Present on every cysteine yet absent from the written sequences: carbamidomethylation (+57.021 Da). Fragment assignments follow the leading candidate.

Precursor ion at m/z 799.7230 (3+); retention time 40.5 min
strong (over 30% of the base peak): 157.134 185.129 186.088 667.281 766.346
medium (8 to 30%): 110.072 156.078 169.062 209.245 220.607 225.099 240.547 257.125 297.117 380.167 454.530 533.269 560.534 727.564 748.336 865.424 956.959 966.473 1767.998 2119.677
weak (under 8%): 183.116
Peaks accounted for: y1 +H 156.078, y3 +HS 380.167, y6 +TAD 667.281, y7 +V 766.346, y8 +V 865.424, y9 +T 966.473, b2 +AI 185.129, y2-18 225.099, y7-18 748.336, a2 157.134, internal GQ 186.088, internal GQA 257.125, H immonium 110.072
Candidate sequences: {"AIGQAGSLTSSEDTLTVVTADHSH": "good, 90%"}
Mods: none
Theoretical neutral mass: 2396.1456 Da
Mass error: +0.7 ppm
Intensity explained: 75%
Backbone bonds with an ion: 7 of 23
Protein match: Alkaline phosphatase, tissue-nonspecific isozyme (ALPL, P05186)
Order not shown by the fragments: A1-I2, G3-L15, T19-D21, H22-S23

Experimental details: Material from Homo sapiens was analysed. MS2 fragmentation method: HCD.